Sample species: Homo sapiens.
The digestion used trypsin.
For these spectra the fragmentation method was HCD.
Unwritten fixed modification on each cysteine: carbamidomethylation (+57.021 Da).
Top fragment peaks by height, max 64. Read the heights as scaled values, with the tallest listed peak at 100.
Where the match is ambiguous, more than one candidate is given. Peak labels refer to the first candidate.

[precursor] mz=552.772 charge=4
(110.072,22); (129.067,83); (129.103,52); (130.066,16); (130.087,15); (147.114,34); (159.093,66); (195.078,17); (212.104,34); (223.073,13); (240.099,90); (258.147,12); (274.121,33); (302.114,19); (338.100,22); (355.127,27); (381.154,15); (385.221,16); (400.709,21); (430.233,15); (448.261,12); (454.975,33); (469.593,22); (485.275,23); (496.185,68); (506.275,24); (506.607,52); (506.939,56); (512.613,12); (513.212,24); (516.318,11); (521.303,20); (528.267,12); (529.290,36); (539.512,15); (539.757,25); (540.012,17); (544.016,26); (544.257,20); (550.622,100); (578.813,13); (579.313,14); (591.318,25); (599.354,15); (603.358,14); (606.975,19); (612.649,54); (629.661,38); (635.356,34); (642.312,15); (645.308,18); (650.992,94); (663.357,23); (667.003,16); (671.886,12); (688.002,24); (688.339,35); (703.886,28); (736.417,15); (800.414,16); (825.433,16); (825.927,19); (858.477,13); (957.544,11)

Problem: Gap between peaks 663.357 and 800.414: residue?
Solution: Gap: 137.057 | Match: histidine (H) | Residue mass: 137.059

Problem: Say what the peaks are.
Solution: 550.62 is y_13+++; 650.99 is y_15+++; 240.10 is b_2-H2O; 159.09 is imm(W); 612.65 is y_14+++; 129.10 is y_1-H2O; 635.36 is y_10++; 147.11 is y_1; 274.12 is DW-CO internal; 703.89 is y_11++; 355.13 is b_3-H2O; 663.36 is y_5; 469.59 is y_11+++; 110.07 is imm(H); 400.71 is y_6++; 521.30 is y_8++; 302.11 is DW internal; 645.31 is b_15+++; 385.22 is y_3-H2O; 800.41 is y_6; 825.43 is y_13++; 599.35 is y_5-CH4SO; 130.09 is y_1-NH3; 736.42 is y_6-CH4SO; 381.15 is DQH internal; 603.36 is y_10-CH4SO++; 579.31 is y_9++ isotope; 578.81 is y_9++; 671.89 is y_11-CH4SO++; 258.15 is y_2-NH3; 516.32 is y_4

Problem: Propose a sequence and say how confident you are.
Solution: EQDWDQHLDKLHM[Oxidation]LQQK
Chance of being right: 0.99

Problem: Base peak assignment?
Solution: Ion: y_13+++. m/z: 550.622. Corresponds to the last 13 residues (DQHLDKLHMLQQK), charge 3+.